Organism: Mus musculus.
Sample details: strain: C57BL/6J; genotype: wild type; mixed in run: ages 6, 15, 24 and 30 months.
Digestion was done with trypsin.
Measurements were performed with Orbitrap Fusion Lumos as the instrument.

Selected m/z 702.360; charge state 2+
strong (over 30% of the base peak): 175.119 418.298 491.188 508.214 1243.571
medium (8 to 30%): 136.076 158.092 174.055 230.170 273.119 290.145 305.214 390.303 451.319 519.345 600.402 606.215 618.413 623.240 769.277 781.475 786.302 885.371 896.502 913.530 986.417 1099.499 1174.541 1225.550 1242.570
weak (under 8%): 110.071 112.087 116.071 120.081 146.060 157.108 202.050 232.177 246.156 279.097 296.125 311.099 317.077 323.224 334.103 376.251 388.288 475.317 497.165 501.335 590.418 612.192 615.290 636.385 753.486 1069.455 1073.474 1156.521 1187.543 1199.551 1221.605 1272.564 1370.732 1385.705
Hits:
#1 [TMTpro]-LTVYDW[Dioxidation]DR (strong, 90%)
Modifications: a TMTpro tag on the N-terminus and dioxidation on W6; Calculated mass: 1402.7053 Da; From protein: Myoferlin (Myof, Q69ZN7); Order not fixed by the main ion series: none
Peaks accounted for: 175.12 = y1 | 290.15 = y2 | 508.21 = y3 | 623.24 = y4 | 786.30 = y5 | 885.37 = y6 | 986.42 = y7 | 418.30 = b1 | 519.35 = b2 | 618.41 = b3 | 781.48 = b4 | 896.50 = b5 | 157.11 = y1-H2O | 158.09 = y1-NH3 | 273.12 = y2-NH3 | 491.19 = y3-NH3 | 606.22 = y4-NH3 | 769.28 = y5-NH3 | 501.34 = b2-H2O | 600.40 = b3-H2O | 390.30 = a1 | 590.42 = a3 | 753.49 = a4 | 279.10 = int YD | 334.10 = int DW[Dioxidation] | 497.17 = int YDW[Dioxidation] | 612.19 = int YDW[Dioxidation]D | 112.09 = imm R-NH3 | 136.08 = imm Y | 305.21 = tag ion